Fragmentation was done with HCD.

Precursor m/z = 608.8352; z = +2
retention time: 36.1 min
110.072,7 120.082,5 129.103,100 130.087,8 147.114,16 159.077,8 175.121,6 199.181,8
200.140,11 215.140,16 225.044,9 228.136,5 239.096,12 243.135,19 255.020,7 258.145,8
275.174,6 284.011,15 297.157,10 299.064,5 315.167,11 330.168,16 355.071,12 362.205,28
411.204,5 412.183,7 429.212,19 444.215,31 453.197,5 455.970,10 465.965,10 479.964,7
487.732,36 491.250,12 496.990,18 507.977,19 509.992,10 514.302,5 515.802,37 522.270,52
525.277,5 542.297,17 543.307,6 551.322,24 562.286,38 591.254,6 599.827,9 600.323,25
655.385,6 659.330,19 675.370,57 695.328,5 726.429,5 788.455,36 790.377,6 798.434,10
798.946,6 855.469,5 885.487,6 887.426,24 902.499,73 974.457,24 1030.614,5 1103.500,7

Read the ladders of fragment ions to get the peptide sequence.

The neutral mass of the precursor (m/z 608.8352, 2+) is 1215.656 Da.

Series: y; read from: C-terminus; start: water plus a proton (19.018):
y1 147.114: +128.096 = K
y2 275.174: +128.060 = Q
y3 362.205: +87.031 = S
y4 491.250: +129.045 = E
y5 562.286: +71.036 = A
y6 675.370: +113.084 = L/I
y7 788.455: +113.085 = L/I
y8 902.499: +114.044 = N
Beyond the last y ion, up to the whole peptide (MH+): 314.16 = a gap that could be K + W

b ions in order from the N-terminus, measured from a proton (1.007):
b(n) 315.167: +314.160 = a gap that could be K + W
b(n) 429.212: +114.045 = N
b(n) 542.297: +113.085 = L/I
b(n) 655.385: +113.088 = L/I
b(n) 855.469: +200.084 = a gap that could be A + E
Step from the final b ion to the whole peptide (MH+ - H2O): 343.18 = a gap, left open

These singly charged ions give only part of the sequence: {314.160}NLLAESQK. Any L could be I.

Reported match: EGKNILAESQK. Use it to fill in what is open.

EGK accounts for the 314.160 gap (calc. 314.159).
The peptide's calculated mass is 1215.646 Da.

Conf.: 99%
Peaks accounted for: y1-H2O at 129.103, y1-NH3 at 130.087, y1 at 147.114, a2 at 159.077, int NI-CO at 200.140, int NI at 228.136, y2-NH3 at 258.145, y2 at 275.174, b3-H2O at 297.157, b3 at 315.167, y3 at 362.205, b4-H2O at 411.204, b4-NH3 at 412.183, b4 at 429.212, y4 at 491.250, a5 at 514.302, y9++ at 515.802, b5 at 542.297, y5 at 562.286, precursor-H2O++ at 599.827, precursor-NH3++ at 600.323, b6 at 655.385, y6 at 675.370, y7 at 788.455, b8 at 855.469, y8 at 902.499